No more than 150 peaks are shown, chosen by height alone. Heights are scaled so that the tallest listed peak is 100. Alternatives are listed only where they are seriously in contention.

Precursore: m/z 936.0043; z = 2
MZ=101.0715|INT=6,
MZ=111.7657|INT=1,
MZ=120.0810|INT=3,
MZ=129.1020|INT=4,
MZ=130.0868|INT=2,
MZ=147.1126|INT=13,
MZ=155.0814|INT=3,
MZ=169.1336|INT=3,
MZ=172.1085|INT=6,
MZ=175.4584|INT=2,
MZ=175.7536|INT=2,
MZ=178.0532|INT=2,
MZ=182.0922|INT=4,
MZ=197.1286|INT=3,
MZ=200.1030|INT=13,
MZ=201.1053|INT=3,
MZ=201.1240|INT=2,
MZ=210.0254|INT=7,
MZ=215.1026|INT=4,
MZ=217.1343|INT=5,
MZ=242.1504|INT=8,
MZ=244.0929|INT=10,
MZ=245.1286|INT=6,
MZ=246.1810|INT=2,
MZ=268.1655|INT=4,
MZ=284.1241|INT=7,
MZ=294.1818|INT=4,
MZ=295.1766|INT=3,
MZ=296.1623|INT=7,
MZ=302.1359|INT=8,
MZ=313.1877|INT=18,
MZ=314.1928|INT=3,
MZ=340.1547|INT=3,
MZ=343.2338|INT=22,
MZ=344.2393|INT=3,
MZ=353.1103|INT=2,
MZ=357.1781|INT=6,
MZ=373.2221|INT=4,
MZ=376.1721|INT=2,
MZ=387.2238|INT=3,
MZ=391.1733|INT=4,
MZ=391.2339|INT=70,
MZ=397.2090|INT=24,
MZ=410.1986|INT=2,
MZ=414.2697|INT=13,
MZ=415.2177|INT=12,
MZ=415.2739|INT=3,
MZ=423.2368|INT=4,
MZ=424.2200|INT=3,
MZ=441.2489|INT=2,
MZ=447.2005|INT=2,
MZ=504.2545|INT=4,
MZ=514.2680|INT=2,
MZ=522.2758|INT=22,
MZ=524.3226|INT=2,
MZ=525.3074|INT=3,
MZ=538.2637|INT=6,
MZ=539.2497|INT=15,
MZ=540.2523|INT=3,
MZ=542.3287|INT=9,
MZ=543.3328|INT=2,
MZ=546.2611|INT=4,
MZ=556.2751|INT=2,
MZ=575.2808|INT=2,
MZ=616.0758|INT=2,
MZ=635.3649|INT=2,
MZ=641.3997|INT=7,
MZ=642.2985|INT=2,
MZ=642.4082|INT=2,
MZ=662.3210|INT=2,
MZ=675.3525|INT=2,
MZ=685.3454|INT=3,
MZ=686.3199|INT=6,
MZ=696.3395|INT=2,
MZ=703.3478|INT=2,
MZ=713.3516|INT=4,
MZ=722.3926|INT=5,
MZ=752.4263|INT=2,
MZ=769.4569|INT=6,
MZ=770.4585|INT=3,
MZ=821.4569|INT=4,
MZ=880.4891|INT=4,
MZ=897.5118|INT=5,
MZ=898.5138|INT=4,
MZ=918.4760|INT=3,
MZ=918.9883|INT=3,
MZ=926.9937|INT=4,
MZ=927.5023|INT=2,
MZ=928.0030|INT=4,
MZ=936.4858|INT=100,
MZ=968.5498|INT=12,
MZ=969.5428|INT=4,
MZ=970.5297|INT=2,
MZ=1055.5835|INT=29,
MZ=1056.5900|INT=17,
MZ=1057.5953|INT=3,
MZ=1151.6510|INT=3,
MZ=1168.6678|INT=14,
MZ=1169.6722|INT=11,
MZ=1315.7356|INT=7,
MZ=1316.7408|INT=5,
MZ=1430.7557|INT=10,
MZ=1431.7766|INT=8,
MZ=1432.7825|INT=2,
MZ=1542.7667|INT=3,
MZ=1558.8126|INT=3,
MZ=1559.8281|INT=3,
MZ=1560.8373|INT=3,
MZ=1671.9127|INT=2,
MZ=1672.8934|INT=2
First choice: QALQDFLSAQQVQAPVK
Posterior probability: 99%
Could also be: none close
Theoretical neutral mass: 1869.9949 Da | Precursor mass error: -0.4 ppm | Intensity explained: 51% | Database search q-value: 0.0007 | Protein: Protein-arginine deiminase type-4 (PADI4, Q9UM07) | Location: 445-461 | Organism: Homo sapiens | Cleavage: one end was not made by the enzyme
Matched peaks: y1 +K = 147.11 | y2 +V = 246.18 | y3 +P = 343.23 | y4 +A = 414.27 | y5 +Q = 542.33 | y6 +V = 641.40 | y7 +Q = 769.46 | y8 +Q = 897.51 | y9 +A = 968.55 | y10 +S = 1055.58 | y11 +L = 1168.67 | y12 +F = 1315.74 | y13 +D = 1430.76 | y14 +Q = 1558.81 | y15 +L = 1671.91 | b2 +QA = 200.10 | b3 +L = 313.19 | b4 +Q = 441.25 | b5 +D = 556.28 | b6 +F = 703.35 | y1-H2O = 129.10 | y1-NH3 = 130.09 | y5-NH3 = 525.31 | y7-NH3 = 752.43 | y8-NH3 = 880.49 | y11-NH3 = 1151.65 | b2-H2O = 182.09 | b3-H2O = 295.18 | b3-NH3 = 296.16 | b4-H2O = 423.24 | b4-NH3 = 424.22 | b5-H2O = 538.26 | b5-NH3 = 539.25 | b6-NH3 = 686.32 | a1 = 101.07 | a2 = 172.11 | parent-H2O(2+) = 926.99 | internal-PV-CO = 169.13 | internal-PV = 197.13 | internal-LS = 201.12 | internal-LQ = 242.15 | internal-QD = 244.09 | internal-APV = 268.17 | internal-LQD = 357.18 | imm. F = 120.08 | b2 iso1 = 201.11 | b3 iso1 = 314.19 | y3 iso1 = 344.24 | y4 iso1 = 415.27 | b5-NH3 iso1 = 540.25 | y5 iso1 = 543.33 | y6 iso1 = 642.41 | y7 iso1 = 770.46 | y8 iso1 = 898.51 | parent-H2O(2+) iso1 = 927.50 | parent-H2O(2+) iso2 = 928.00 | y10 iso1 = 1056.59 | y10 iso2 = 1057.60 | y11 iso1 = 1169.67 | y12 iso1 = 1316.74 | y14 iso1 = 1559.83 | y14 iso2 = 1560.84

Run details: Digestion enzyme: trypsin. Instrument: Q Exactive, HCD.